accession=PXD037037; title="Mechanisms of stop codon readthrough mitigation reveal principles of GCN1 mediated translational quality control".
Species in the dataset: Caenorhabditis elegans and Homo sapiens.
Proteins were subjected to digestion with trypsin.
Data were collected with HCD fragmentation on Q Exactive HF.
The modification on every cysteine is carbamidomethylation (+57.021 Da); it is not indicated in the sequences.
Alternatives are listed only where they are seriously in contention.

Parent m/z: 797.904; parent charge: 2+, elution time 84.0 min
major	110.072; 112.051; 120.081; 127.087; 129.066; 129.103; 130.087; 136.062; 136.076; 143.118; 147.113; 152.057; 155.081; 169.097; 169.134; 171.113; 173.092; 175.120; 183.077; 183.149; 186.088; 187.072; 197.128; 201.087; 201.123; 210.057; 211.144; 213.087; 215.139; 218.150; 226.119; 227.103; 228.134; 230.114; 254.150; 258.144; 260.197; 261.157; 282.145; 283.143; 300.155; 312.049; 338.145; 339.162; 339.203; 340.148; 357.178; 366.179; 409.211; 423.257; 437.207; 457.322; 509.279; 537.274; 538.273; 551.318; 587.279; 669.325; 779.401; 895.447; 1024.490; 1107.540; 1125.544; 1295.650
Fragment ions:
147.113 y1 +K
260.197 y2 +I
423.257 y3 +Y
551.318 y4 +Q
895.447 y7 +TNE
1024.490 y8 +E
1125.544 y9 +T
1295.650 y11 +GL
201.087 b2 +EA
300.155 b3 +V
357.178 b4 +G
129.103 y1-H2O
130.087 y1-NH3
1107.540 y9-H2O
183.077 b2-H2O
282.145 b3-H2O
339.162 b4-H2O
173.092 a2
228.134 internal-AVG
136.076 Imm-Y
Peptide candidates:
- EAVGLTETNEQYIK - 0.99
Modified residues: none
Chemical formula: C69H111N17O26
Calculated mass: 1593.7886 Da
Explained intensity: 40%
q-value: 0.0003
Protein match: Resistance to inhibitors of cholinesterase protein 3 (ric-3, Q22472)
Location: 237-250
Precursor neutral mass: 1593.793 Da
Order not fixed by the main ion series: E1-A2, T8-E10